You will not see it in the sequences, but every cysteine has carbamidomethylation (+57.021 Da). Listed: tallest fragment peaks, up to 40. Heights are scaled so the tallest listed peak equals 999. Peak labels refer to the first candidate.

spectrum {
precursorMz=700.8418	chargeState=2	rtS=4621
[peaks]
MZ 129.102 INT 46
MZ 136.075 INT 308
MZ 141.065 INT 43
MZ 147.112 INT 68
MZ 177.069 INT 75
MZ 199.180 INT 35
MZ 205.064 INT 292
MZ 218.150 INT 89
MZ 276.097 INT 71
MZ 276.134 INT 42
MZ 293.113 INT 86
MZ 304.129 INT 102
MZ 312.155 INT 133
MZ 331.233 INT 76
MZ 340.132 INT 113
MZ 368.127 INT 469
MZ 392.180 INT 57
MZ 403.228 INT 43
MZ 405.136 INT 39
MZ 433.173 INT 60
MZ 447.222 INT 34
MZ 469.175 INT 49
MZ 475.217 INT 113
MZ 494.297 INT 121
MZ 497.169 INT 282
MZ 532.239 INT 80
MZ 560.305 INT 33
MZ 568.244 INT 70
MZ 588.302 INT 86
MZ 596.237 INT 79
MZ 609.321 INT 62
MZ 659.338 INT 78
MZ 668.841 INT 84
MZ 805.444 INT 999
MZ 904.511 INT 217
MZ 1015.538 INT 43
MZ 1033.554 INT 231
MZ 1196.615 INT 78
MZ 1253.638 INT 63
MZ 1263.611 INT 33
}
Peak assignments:
  129.102 y1-H2O
  136.075 immonium Y
  141.065 b2-CH4SO
  147.112 y1
  177.069 a2
  205.064 b2
  218.150 y2
  293.113 internal YE
  304.129 b3-CH4SO
  312.155 internal PVD
  331.233 y3
  340.132 a3
  368.127 b3
  392.180 internal YEV
  403.228 y7^2
  433.173 b4-CH4SO
  469.175 a4
  475.217 internal PVDY
  494.297 y4
  497.169 b4
  532.239 b5-CH4SO
  568.244 a5
  588.302 internal PVDYL
  596.237 b5
  609.321 y5
  659.338 internal PVDYLA
  668.841 prec-CH4SO^2
  805.444 y7
  904.511 y8
  1015.538 y9-H2O
  1033.554 y9
  1196.615 y10
  1253.638 y11
Possible sequences:
1) M(ox)GYEVPVDYLAK [almost certain]
Modifications: oxidation on M1
Elemental formula: C64H97N13O20S
Precursor mass error: -0.2 ppm
Organism: Marchantia polymorpha
Measured neutral mass: 1399.669 Da
Residues the ladder does not order: P6-V7

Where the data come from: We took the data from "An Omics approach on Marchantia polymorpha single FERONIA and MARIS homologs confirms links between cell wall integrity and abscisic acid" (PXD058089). Sample from Marchantia polymorpha. Sample conditions: run type: fraction series; material: thallus with rhizoids; pooled conditions: Tak-1, Tak-2, Mpfer-1, Mpmri-1; extract: strong cation exchange fractionation; fraction: SCX fraction 5. The enzyme used for digestion was trypsin. MS/MS on Q Exactive Plus, fragmentation by HCD.